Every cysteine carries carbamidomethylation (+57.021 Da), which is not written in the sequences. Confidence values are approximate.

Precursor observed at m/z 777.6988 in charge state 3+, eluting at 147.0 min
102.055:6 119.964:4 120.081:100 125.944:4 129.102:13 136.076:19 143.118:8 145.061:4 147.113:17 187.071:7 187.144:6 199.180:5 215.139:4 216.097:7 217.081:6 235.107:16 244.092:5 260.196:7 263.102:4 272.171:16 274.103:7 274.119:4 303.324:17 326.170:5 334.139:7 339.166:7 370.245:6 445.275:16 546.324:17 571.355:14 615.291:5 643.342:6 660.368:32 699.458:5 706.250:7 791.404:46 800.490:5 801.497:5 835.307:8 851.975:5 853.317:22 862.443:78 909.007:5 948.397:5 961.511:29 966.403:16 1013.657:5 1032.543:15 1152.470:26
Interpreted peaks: 147.113 y1 +K, 260.196 y2 +I, 445.275 y4 +GQ, 546.324 y5 +T, 660.368 y6 +N, 791.404 y7 +M, 862.443 y8 +A, 961.511 y9 +V, 1032.543 y10 +A, 145.061 b2 +SG, 274.103 b3 +E, 706.250 b7, 853.317 b8 +F, 966.403 b9 +I, 1152.470 b11 +AD, 129.102 y1-H2O, 370.245 y3-H2O, 643.342 y6-NH3, 835.307 b8-H2O, 948.397 b9-H2O, 187.071 internal-GE, 216.097 internal-NT, 217.081 internal-ES, 235.107 internal-DF-CO, 263.102 internal-DF, 334.139 internal-ADF, 102.055 Imm-E, 120.081 Imm-F
Candidate: SGESEDTFIADFAVAMNTGQIK, probability 99%
Mods: none
Formula: C100H155N25O37S
Theoretical neutral mass: 2330.0736 Da
Mass error: +0.4 ppm
Explained intensity: 78%
Bond coverage: 15 of 21
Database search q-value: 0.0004
Neutral mass: 2330.075 Da
Residues the ladder does not order: S1-G2, S4-T7, A10-D11, G19-Q20

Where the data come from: The protease used was trypsin.